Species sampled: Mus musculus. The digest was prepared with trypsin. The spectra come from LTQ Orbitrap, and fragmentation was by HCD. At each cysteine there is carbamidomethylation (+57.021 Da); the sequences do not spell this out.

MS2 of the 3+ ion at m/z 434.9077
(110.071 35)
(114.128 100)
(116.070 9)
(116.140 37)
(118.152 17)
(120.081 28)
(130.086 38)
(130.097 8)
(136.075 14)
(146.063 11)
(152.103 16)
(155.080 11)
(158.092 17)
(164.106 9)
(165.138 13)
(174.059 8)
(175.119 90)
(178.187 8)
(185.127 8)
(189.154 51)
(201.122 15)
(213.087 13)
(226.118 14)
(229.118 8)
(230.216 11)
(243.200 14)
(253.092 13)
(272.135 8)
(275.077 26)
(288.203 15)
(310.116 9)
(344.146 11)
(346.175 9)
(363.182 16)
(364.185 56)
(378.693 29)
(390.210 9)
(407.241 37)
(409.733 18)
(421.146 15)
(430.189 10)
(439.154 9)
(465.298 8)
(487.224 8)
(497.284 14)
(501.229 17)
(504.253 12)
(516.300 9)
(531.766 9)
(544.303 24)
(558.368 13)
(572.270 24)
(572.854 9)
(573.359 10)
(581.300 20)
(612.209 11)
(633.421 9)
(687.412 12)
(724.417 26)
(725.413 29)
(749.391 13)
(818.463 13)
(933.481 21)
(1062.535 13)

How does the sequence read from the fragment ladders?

Given a precursor m/z of 434.9077 and a charge of 3+, the neutral mass equals 1301.701 Da.

y series, C-terminal end first, starting from the mass of water plus a proton (19.018):
y1 175.119: +156.101 = R
y2 288.203: +113.084 = L/I
y(n) 558.368: +270.165 = an open gap
y(n) 687.412: +129.044 = E
y(n) 818.463: +131.051 = M
y(n) 933.481: +115.018 = D
y(n) 1062.535: +129.054 = E
What is left from the last y ion to MH+: 240.17 = an open gap

Partial sequence: [240.17]EDME[270.165]LR. L is written for L/I.

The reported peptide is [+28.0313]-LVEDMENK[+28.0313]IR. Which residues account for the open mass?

Gap 240.17 -> [+28.0313]-LV (240.184)
Gap 270.165 -> NK[+28.0313] (270.169)
The whole peptide comes to 1301.701 Da, against 1301.701 measured.

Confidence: 90%
Annotation: 114.13: a1, 158.09: y1-NH3, 175.12: y1, 288.20: y2, 344.15: int. VED, 409.73: y6²⁺, 531.77: y8²⁺, 558.37: y4, 581.30: y9²⁺, 687.41: y5, 818.46: y6, 933.48: y7, 1062.54: y8